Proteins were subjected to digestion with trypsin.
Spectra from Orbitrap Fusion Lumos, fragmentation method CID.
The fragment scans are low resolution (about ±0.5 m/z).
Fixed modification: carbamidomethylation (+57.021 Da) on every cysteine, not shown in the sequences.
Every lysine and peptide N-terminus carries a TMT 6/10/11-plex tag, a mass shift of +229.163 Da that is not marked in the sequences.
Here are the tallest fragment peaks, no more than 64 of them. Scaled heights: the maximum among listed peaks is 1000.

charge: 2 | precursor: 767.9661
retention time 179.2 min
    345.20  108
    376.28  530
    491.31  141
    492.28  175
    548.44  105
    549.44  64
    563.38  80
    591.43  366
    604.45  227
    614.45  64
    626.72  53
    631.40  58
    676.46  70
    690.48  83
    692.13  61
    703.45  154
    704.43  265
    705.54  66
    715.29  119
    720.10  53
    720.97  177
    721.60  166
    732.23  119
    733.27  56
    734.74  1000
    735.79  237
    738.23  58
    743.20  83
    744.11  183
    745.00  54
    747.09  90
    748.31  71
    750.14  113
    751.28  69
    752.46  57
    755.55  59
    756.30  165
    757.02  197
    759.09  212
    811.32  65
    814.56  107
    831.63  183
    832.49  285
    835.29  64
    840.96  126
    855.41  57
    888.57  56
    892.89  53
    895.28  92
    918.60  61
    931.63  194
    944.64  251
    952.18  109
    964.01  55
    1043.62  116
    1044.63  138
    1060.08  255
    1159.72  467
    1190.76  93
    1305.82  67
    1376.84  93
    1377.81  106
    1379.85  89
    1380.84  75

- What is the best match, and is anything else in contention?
  DFVIQVLDK
Confidence in the match: very high

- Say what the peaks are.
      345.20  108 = b1
    376.28  530 = y1
    491.31  141 = y2
    492.28  175 = b2
    548.44  105 = ?
    549.44  64 = ?
    563.38  80 = a3
    591.43  366 = b3
    604.45  227 = y3
    614.45  64 = ?
    626.72  53 = ?
    631.40  58 = ?
    676.46  70 = a4
    690.48  83 = ?
    692.13  61 = ?
    703.45  154 = y4
    704.43  265 = b4
    705.54  66 = b4 isotope
    715.29  119 = ?
    720.10  53 = ?
    720.97  177 = ?
    721.60  166 = ?
    732.23  119 = ?
    733.27  56 = ?
    734.74  1000 = ?
    735.79  237 = ?
    738.23  58 = ?
    743.20  83 = ?
    744.11  183 = ?
    745.00  54 = ?
    747.09  90 = ?
    748.31  71 = ?
    750.14  113 = ?
    751.28  69 = ?
    752.46  57 = ?
    755.55  59 = ?
    756.30  165 = ?
    757.02  197 = ?
    759.09  212 = precursor-H2O++
    811.32  65 = ?
    814.56  107 = b5-H2O or y5-NH3
    831.63  183 = y5
    832.49  285 = b5
    835.29  64 = ?
    840.96  126 = ?
    855.41  57 = ?
    888.57  56 = ?
    892.89  53 = ?
    895.28  92 = ?
    918.60  61 = ?
    931.63  194 = b6
    944.64  251 = y6
    952.18  109 = ?
    964.01  55 = ?
    1043.62  116 = y7
    1044.63  138 = b7
    1060.08  255 = ?
    1159.72  467 = b8
    1190.76  93 = y8
    1305.82  67 = ?
    1376.84  93 = ?
    1377.81  106 = ?
    1379.85  89 = ?
    1380.84  75 = ?

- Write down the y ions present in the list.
  y1, y2, y3, y4, y5, y6, y7 and y8.

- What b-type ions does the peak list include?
  b1, b2, b3, b4, b5, b6, b7 and b8.

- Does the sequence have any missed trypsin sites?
  No.

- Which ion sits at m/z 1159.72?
  m/z 1159.72, ion b8, the first 8 residues (DFVIQVLD), charge 1+.